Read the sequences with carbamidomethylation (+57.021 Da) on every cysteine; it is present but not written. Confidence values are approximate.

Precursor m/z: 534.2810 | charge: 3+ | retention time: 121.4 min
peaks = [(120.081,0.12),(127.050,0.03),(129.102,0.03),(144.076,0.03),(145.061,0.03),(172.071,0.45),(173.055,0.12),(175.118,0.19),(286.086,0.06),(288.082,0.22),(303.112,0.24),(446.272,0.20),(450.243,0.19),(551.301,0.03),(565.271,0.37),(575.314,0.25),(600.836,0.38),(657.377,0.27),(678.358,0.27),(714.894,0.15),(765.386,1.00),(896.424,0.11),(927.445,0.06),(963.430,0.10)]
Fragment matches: 175.118 y1, 446.272 y4, 575.314 y5, 551.301 y10++, 600.836 y11++, 657.377 y12++, 714.894 y13++, 173.055 b2, 288.082 b3, 927.445 b9, 145.061 a2
Peptide: DGDIVRVDGVEGTLR
Reliability: near certain, 99%
Modified residues: none
Molecular formula: C66H113N21O25
Theoretical neutral mass: 1599.8216 Da
Observed mass: 1599.821 Da
Order not fixed by the main ion series: D1-G2, R6-G9, G12-L14
Probably mixed in: NGMSLDQFR/2 at m/z 534.25, with 172.071 b2, 303.112 b3, 450.243 y3, 565.271 y4, 678.358 y5, 765.386 y6, 896.424 y7

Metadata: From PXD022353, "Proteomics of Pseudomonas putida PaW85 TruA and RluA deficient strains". Sample: Pseudomonas putida KT2440. Sample conditions: strain: PaW85 (KT2440 isogenic); material: whole cells; genotype: wild type; medium: M9 glucose + casamino acids; time: mid-log phase. Enzyme: trypsin. Instrument of acquisition: LTQ Orbitrap XL.